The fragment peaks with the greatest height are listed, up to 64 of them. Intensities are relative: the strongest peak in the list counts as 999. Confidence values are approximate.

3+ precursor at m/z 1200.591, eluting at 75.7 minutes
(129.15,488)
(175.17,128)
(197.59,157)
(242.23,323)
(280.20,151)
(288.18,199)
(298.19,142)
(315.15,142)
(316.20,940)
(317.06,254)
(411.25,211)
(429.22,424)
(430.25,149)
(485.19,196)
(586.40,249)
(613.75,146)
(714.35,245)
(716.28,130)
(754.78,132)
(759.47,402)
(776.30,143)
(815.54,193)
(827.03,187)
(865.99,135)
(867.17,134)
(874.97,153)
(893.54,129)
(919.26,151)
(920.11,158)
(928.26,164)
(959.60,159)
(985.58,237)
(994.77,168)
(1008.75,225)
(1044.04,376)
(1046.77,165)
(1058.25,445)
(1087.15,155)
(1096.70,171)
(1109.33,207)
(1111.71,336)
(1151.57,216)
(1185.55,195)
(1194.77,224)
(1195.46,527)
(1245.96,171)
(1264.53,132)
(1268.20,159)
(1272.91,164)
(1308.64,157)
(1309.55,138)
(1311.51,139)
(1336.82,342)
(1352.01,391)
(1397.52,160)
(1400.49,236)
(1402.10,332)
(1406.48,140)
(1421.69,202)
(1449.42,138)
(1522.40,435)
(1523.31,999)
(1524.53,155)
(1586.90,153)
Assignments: 316.20 (b2) | 129.15 (y1-H2O) | 1058.25 (y30^3) | 1522.40 (y29^2) | 429.22 (b3) | 759.47 (y7) | 1352.01 (y26^2) | 1044.04 (b19^2) | 985.58 (y9) | 1194.77 (parent-H2O^3) | 411.25 (b3-H2O) | 288.18 (a2) | 1185.55 (y11) | 1272.91 (b23^2) | 919.26 (y17^2) | 430.25 (b3 M+1) | 298.19 (b2-H2O)
Plausible peptides:
  EWIKPIMFSGGIGSMEADHISKEAPEPGMEVVK (90%)
Modifications: none; Chemical formula: C160H251N39O49S3; From protein: Phosphoribosylformylglycinamidine synthase (PFAS, O15067); Protein positions: 419-451; Precursor neutral mass: 3598.751 Da; Residues whose order the peaks leave open: E1-W2, P5-M7, F8-E16, A17-H19, I20-K22, P25-E26, P27-K33

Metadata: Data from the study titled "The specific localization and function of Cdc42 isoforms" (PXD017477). The analysed material came from Homo sapiens. Proteins were cut into peptides with trypsin. Mass spectrometer: Orbitrap Fusion. Fragmentation method: HCD. MS2 resolution: low (0.5 m/z tolerance).